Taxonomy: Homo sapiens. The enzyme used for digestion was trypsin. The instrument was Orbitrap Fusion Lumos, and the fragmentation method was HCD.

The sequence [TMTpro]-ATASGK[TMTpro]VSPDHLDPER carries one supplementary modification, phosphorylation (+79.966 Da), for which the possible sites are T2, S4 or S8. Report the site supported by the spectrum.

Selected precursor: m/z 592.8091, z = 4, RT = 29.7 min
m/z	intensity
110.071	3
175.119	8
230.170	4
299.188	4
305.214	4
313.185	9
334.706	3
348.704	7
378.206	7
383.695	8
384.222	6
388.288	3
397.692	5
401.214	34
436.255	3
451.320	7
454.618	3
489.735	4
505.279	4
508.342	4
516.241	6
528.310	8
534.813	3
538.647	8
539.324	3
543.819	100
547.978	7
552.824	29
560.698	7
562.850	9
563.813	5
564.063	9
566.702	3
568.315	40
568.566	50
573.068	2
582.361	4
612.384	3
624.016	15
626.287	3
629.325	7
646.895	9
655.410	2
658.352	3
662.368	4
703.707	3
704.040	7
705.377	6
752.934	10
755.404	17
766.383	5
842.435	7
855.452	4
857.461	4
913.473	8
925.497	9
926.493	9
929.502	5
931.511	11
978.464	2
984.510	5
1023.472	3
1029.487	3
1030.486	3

b6 2+ at 562.850 and b7 2+ at 612.384: consistent with S8, not with S4. Supporting ion data: b6 2+ at 562.850 and b7 2+ at 612.384. Fit: S8, not T2. The residue carrying it is S8: [TMTpro]-ATASGK[TMTpro]VS[Phospho]PDHLDPER.

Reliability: confident, 98%
Annotation:
immonium H: 110.071
y1: 175.119
whole tag: 305.214
y6 2+: 383.695
y3: 401.214
y8 2+: 489.735
y4: 516.241
b6 2+: 562.850
precursor-H3PO4 4+: 568.315
precursor-H3PO4 4+ 13C: 568.566
b7 2+: 612.384
y5: 629.325
b8-H3PO4 2+: 646.895
b10-H3PO4 2+: 752.934
y6: 766.383
y8: 978.464
b13 2+: 984.510